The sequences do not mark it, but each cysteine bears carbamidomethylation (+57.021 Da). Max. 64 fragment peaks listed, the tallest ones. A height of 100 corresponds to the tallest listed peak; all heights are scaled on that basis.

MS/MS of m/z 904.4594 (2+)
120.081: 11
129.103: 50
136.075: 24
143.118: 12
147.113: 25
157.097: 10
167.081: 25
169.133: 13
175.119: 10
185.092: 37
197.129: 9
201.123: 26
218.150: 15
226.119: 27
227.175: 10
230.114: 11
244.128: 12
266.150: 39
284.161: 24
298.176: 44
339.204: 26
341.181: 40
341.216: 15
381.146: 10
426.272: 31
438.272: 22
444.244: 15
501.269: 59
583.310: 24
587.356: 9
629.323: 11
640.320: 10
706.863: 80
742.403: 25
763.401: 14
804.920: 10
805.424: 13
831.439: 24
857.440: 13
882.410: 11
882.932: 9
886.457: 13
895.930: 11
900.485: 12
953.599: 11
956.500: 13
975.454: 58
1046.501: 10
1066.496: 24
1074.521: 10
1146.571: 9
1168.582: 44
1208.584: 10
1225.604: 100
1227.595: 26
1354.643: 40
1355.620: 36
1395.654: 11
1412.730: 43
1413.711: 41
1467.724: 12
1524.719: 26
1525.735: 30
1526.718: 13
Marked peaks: 147.113 [y1+ +K], 218.150 [y2+ +A], 444.244 [y4+ +PE], 501.269 [y5+ +G], 629.323 [y6+ +Q], 742.403 [y7+ +L], 857.440 [y8+ +D], 956.500 [y9+ +V], 1168.582 [y11+ +PD], 1225.604 [y12+ +G], 1354.643 [y13+ +E], 1467.724 [y14+ +L], 185.092 [b2+ +PS], 284.161 [b3+ +V], 341.181 [b4+ +G], 583.310 [b6+ +LE], 640.320 [b7+ +G], 1066.496 [b11+], 129.103 [y1-H2O+], 201.123 [y2-NH3+], 1208.584 [y12-NH3+], 167.081 [b2-H2O+], 266.150 [b3-H2O+], 157.097 [a2+], 895.930 [precursor-NH3++], 226.119 [int. SVG-H2O], 244.128 [int. SVG]
Peptide matches:
  PSVGLEGPDVDLQGPEAK [near certain]
Modified residues: none
Molecular formula: C78H126N20O29
Intensity explained: 49%
Bond coverage: 14 of 17
Organism: Homo sapiens
Observed mass: 1806.904 Da
Order taken from the database: P1-S2, P8-D9, P15-E16

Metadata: The sample comes from Homo sapiens. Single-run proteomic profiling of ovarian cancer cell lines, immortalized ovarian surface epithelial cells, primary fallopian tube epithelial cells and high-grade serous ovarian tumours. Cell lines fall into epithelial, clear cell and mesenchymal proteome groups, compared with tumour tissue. The sample: material: cell line; strain: IOSE7675. The data were collected using HCD fragmentation.